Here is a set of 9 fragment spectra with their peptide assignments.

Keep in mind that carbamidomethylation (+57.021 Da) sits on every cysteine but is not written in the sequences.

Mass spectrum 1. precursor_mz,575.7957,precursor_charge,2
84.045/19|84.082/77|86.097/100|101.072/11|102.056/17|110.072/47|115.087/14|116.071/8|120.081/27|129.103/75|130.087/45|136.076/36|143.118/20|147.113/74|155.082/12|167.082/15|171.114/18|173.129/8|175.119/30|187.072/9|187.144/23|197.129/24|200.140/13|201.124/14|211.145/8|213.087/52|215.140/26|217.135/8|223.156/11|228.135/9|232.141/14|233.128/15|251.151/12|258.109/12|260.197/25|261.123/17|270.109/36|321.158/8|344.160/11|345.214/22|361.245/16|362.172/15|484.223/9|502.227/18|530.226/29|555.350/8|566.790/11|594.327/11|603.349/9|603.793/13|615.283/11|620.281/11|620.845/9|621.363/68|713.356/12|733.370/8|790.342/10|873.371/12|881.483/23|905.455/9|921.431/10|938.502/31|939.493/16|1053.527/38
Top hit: PN(deam)GPYPYTLK
Conf.: 0.99
Could also be: none close
Modified residues: deamidation on N2 | Precursor error: +5.4 ppm | Bond coverage: 7 of 9 | From protein: Heterogeneous nuclear ribonucleoprotein L (HNRNPL, P14866) | Position in protein: 570-579
Interpreted peaks: [(84.082, "imm K-NH3"), (86.097, "imm L/I"), (129.103, "y1-H2O"), (130.087, "y1-NH3"), (136.076, "imm Y"), (147.113, "y1"), (155.082, "internal GP"), (187.144, "internal TL-CO"), (197.129, "internal TL-H2O"), (213.087, "b2"), (215.140, "internal TL"), (233.128, "internal PY-CO"), (260.197, "y2"), (261.123, "internal PY"), (270.109, "b3"), (344.160, "internal PYT-H2O"), (361.245, "y3"), (362.172, "internal PYT"), (502.227, "a5"), (530.226, "b5"), (566.790, "precursor-H2O^2+"), (603.349, "y5-H2O"), (621.363, "y5"), (790.342, "b7"), (881.483, "y7"), (938.502, "y8"), (1053.527, "y9")]

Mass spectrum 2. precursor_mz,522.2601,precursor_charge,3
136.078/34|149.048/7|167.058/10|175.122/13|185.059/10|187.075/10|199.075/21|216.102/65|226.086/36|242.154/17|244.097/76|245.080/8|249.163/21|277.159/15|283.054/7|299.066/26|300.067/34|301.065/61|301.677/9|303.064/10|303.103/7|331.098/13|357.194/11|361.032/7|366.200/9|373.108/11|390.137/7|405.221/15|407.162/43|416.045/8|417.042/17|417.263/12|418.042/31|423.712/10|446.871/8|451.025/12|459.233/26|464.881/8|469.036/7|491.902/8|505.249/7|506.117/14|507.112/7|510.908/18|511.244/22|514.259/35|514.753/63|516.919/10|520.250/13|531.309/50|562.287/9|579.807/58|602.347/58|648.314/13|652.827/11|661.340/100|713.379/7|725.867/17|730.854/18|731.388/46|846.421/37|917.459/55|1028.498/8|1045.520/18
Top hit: NEYLQADEAN(deam)KRL
Conf.: 0.99
Could also be: none close
Modified residues: deamidation on N10 | Precursor error: +3.6 ppm | Bond coverage: 8 of 12 | From protein: E3 ubiquitin-protein ligase RNF14 (RNF14, Q9UBS8) | Position in protein: 362-374
Interpreted peaks: [(136.078, "imm Y"), (216.102, "a2"), (226.086, "b2-H2O"), (244.097, "b2"), (301.677, "y5^2+"), (357.194, "y6-H2O^2+"), (366.200, "y6^2+"), (390.137, "b3-NH3"), (407.162, "b3"), (423.712, "y7^2+"), (459.233, "y8^2+"), (514.259, "y9-H2O^2+"), (514.753, "y9-NH3^2+"), (520.250, "b4"), (579.807, "y10^2+"), (602.347, "y5"), (652.827, "y11-NH3^2+"), (661.340, "y11^2+"), (713.379, "y6-H2O"), (725.867, "y12^2+"), (731.388, "y6"), (846.421, "y7"), (917.459, "y8"), (1028.498, "y9-NH3"), (1045.520, "y9")]

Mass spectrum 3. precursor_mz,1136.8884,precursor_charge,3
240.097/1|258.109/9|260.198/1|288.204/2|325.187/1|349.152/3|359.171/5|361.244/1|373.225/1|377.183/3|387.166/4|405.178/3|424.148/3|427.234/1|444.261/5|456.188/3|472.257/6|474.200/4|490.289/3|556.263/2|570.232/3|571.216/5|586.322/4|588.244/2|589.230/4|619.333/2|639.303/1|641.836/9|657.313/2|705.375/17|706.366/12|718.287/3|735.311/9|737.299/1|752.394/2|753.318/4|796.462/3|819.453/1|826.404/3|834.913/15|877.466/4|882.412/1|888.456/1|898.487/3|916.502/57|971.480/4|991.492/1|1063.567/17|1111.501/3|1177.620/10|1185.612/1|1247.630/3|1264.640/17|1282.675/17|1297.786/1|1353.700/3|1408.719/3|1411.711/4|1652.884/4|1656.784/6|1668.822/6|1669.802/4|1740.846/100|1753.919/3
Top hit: ESNSEIEQEIPVEQKEGAFSNFPISEETIK
Conf.: 0.90
Could also be: none close
Modified residues: none | Precursor error: +5.2 ppm | Bond coverage: 12 of 29 | From protein: Nucleolar RNA helicase 2 (DDX21, Q9NR30) | Position in protein: 170-199
Interpreted peaks: [(240.097, "internal EQ-H2O"), (258.109, "internal EQ"), (260.198, "y2"), (349.152, "internal FSN"), (359.171, "internal NFP"), (361.244, "y3"), (405.178, "internal EGAF"), (472.257, "internal NFPI"), (490.289, "y4"), (556.263, "internal PISEE"), (619.333, "y5"), (657.313, "internal PISEET"), (706.366, "y6"), (819.453, "y7"), (826.404, "y15-NH3^2+"), (834.913, "y15^2+"), (898.487, "y8-H2O"), (916.502, "y8"), (1063.567, "y9"), (1177.620, "y10"), (1247.630, "y11-NH3"), (1264.640, "y11"), (1411.711, "y12"), (1668.822, "y15"), (1740.846, "b15")]

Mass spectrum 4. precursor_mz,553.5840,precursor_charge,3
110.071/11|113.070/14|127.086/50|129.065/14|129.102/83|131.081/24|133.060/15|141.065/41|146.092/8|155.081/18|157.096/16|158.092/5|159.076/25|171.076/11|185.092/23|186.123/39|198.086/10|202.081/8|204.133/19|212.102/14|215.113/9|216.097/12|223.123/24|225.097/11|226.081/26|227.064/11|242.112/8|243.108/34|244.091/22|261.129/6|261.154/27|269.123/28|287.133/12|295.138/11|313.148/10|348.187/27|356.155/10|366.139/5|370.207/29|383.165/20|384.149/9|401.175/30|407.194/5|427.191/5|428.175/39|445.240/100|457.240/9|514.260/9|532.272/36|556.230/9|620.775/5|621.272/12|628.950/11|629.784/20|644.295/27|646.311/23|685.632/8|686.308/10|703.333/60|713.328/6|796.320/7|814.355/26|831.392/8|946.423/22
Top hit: GTQNPSQDQGNSPSGKG
Conf.: 0.99
Could also be: none close
Modified residues: none | Precursor error: +0.6 ppm | Bond coverage: 12 of 16
Interpreted peaks: [(131.081, "y3^2+"), (141.065, "b2-H2O"), (157.096, "internal PS-CO"), (159.076, "b2"), (185.092, "internal PS"), (186.123, "y2-H2O"), (198.086, "internal SQ-H2O"), (202.081, "internal NS"), (204.133, "y2"), (212.102, "internal NP"), (215.113, "internal QN-CO"), (216.097, "internal SQ"), (223.123, "y5^2+"), (242.112, "internal PSG"), (243.108, "internal QN"), (244.091, "internal QD"), (261.154, "y3"), (269.123, "b3-H2O"), (287.133, "b3"), (295.138, "internal PSQ-H2O"), (313.148, "internal PSQ"), (348.187, "y4"), (356.155, "internal GNSP"), (370.207, "internal PSGK"), (383.165, "b4-H2O"), (384.149, "b4-NH3"), (401.175, "b4"), (407.194, "y9-H2O^2+"), (427.191, "internal QNPS"), (428.175, "internal PSQD"), (445.240, "y5"), (514.260, "y6-H2O"), (532.272, "y6"), (556.230, "internal PSQDQ"), (620.775, "y13-H2O^2+"), (621.272, "y13-NH3^2+"), (629.784, "y13^2+"), (646.311, "y7"), (686.308, "y8-NH3"), (703.333, "y8"), (713.328, "b7"), (814.355, "y9-NH3"), (831.392, "y9"), (946.423, "y10")]

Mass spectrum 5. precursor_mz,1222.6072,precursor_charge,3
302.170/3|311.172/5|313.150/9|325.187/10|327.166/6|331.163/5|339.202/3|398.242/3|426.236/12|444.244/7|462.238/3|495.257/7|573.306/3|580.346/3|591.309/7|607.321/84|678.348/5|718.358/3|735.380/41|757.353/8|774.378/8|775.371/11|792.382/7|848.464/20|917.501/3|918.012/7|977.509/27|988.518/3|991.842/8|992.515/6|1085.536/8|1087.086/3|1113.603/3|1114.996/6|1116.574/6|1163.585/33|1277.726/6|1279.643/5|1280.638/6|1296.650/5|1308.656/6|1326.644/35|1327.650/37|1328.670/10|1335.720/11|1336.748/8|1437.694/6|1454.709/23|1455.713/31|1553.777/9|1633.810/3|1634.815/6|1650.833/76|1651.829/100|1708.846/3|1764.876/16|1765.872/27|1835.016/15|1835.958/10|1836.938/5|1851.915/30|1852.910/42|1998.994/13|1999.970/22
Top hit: (carb)-PPGHNTKKASYSGVSLFSNPVQYWEIQPSTFR
Conf.: 0.90
Could also be: none close
Modified residues: carbamylation on the N-terminus | Precursor error: -1.8 ppm | Bond coverage: 11 of 31 | From protein: Decorin (DCN, P07585) | Position in protein: 314-345
Interpreted peaks: [(311.172, "internal NPV"), (313.150, "internal QPS"), (325.187, "internal PVQ"), (331.163, "internal SGVS"), (339.202, "internal IQP"), (426.236, "internal IQPS"), (462.238, "internal LFSN"), (607.321, "y5"), (718.358, "y6-NH3"), (735.380, "y6"), (848.464, "y7"), (977.509, "y8"), (1163.585, "y9"), (1326.644, "y10"), (1327.650, "y10 iso1"), (1437.694, "y11-NH3"), (1454.709, "y11"), (1455.713, "y11 iso1"), (1553.777, "y12"), (1633.810, "y13-NH3"), (1650.833, "y13"), (1651.829, "y13 iso1"), (1764.876, "y14"), (1765.872, "y14 iso1"), (1851.915, "y15"), (1852.910, "y15 iso1")]

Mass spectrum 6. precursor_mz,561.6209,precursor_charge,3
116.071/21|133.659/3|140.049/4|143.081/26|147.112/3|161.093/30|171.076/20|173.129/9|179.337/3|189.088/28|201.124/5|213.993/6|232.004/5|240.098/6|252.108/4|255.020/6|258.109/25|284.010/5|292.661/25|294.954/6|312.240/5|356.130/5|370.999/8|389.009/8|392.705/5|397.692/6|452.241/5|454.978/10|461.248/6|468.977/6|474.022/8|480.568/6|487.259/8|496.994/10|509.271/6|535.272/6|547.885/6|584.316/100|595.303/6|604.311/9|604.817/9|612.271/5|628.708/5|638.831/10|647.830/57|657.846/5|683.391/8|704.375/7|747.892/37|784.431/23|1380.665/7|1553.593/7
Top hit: STSLSTAGGHTVPPTGGR
Conf.: 0.99
Could also be: none close
Modified residues: none | Precursor error: +1.5 ppm | Bond coverage: 9 of 17 | From protein: P3 protein (SLC10A3, P09131) | Position in protein: 47-64
Interpreted peaks: [(161.093, "a2"), (171.076, "b2-H2O"), (173.129, "internal SL-CO"), (189.088, "b2"), (201.124, "internal SL"), (252.108, "internal GGH"), (258.109, "b3-H2O"), (292.661, "y6^2+"), (452.241, "y9-H2O^2+"), (461.248, "y9^2+"), (487.259, "y5"), (509.271, "y11-H2O^2+"), (584.316, "y6"), (595.303, "y13-H2O^2+"), (604.311, "y13^2+"), (604.817, "y13^2+ iso1"), (638.831, "y14-H2O^2+"), (647.830, "y14^2+"), (683.391, "y7"), (704.375, "y15^2+"), (747.892, "y16^2+"), (784.431, "y8")]

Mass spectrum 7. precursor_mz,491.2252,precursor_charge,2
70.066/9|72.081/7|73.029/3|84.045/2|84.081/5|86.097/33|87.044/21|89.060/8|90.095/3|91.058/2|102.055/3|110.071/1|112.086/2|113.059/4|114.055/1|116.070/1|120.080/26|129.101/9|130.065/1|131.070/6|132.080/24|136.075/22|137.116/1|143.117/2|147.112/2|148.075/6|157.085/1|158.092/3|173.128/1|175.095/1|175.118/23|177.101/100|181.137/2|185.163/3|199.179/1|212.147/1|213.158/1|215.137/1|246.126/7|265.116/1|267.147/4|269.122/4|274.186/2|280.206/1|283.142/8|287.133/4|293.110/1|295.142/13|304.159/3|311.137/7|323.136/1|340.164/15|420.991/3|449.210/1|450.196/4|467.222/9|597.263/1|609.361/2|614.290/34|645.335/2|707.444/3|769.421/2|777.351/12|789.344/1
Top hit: FGYFYER
Conf.: 0.99
Could also be: none close
Modified residues: none | Precursor error: -3.4 ppm | Bond coverage: 5 of 6
Interpreted peaks: [(84.045, "imm E-H2O"), (102.055, "imm E"), (112.086, "imm R-NH3"), (120.080, "imm F"), (136.075, "imm Y"), (158.092, "y1-NH3"), (175.118, "y1"), (177.101, "a2"), (265.116, "internal YE-CO"), (283.142, "internal YF-CO"), (287.133, "y2-NH3"), (293.110, "internal YE"), (304.159, "y2"), (311.137, "internal YF"), (340.164, "a3"), (449.210, "y3-H2O"), (450.196, "y3-NH3"), (467.222, "y3"), (597.263, "y4-NH3"), (614.290, "y4"), (777.351, "y5")]

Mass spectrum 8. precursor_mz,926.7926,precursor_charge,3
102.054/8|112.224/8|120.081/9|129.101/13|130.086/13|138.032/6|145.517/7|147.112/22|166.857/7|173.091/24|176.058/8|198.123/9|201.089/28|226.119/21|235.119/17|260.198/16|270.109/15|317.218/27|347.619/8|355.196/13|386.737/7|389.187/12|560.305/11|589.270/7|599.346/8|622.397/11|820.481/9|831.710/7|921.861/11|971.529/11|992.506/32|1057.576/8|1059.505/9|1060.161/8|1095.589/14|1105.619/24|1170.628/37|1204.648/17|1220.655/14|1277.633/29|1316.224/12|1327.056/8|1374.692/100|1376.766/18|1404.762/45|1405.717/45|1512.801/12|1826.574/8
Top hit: AEPQYPVRSAAPHPGDIGDFINEGLK
Conf.: 0.90
Could also be: none close
Modified residues: none | Precursor error: -7.7 ppm | Bond coverage: 9 of 25 | From protein: Cadherin-2 (CDH2, P19022) | Position in protein: 816-841
Interpreted peaks: [(102.054, "imm E"), (120.081, "imm F"), (129.101, "y1-H2O"), (130.086, "y1-NH3"), (147.112, "y1"), (173.091, "a2"), (198.123, "internal PQ-CO"), (201.089, "b2"), (226.119, "internal PQ"), (235.119, "internal PH"), (260.198, "y2"), (270.109, "internal PGD"), (317.218, "y3"), (560.305, "y5"), (589.270, "b5"), (992.506, "y9"), (1095.589, "y21^2+"), (1277.633, "y12"), (1374.692, "y13")]

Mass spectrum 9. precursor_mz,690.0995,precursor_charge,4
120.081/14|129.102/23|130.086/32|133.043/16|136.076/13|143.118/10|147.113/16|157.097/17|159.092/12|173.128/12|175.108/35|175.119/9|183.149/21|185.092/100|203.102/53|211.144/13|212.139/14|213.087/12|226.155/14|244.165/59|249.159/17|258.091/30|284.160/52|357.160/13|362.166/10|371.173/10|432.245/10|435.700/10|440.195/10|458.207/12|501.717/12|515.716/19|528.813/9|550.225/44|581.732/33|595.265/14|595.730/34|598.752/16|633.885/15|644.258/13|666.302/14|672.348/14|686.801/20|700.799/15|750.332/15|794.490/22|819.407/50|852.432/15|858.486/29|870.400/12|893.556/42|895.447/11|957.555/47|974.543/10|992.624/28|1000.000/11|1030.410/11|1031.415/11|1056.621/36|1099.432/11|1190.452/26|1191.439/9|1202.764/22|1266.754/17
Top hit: TTVPCVTHAGFCCPLVVTM(ox)RPIPK
Conf.: 0.90
Could also be: none close
Modified residues: oxidation on M19 | Precursor error: +2.0 ppm | Bond coverage: 10 of 23 | From protein: D-glutamate cyclase, mitochondrial (DGLUCY, Q7Z3D6) | Position in protein: 148-171
Interpreted peaks: [(120.081, "imm F"), (129.102, "y1-H2O"), (130.086, "y1-NH3"), (133.043, "imm C(cam)"), (147.113, "y1"), (175.108, "a2"), (183.149, "internal PL-CO"), (185.092, "b2-H2O"), (203.102, "b2"), (211.144, "internal PL"), (226.155, "y2-H2O"), (244.165, "y2"), (258.091, "internal PC"), (284.160, "b3-H2O"), (357.160, "internal VPC"), (371.173, "internal CPL"), (458.207, "internal TVPC"), (528.813, "y9^2+"), (595.265, "internal PCVTH"), (633.885, "y11^2+"), (666.302, "b12^2+"), (794.490, "y7-CH4SO"), (819.407, "y21^3+"), (852.432, "y22^3+"), (858.486, "y7"), (893.556, "y8-CH4SO"), (957.555, "y8"), (992.624, "y9-CH4SO"), (1000.000, "y17^2+"), (1056.621, "y9"), (1202.764, "y11-CH4SO"), (1266.754, "y11")]

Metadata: Origin (species): Homo sapiens. Fragmentation was carried out by HCD.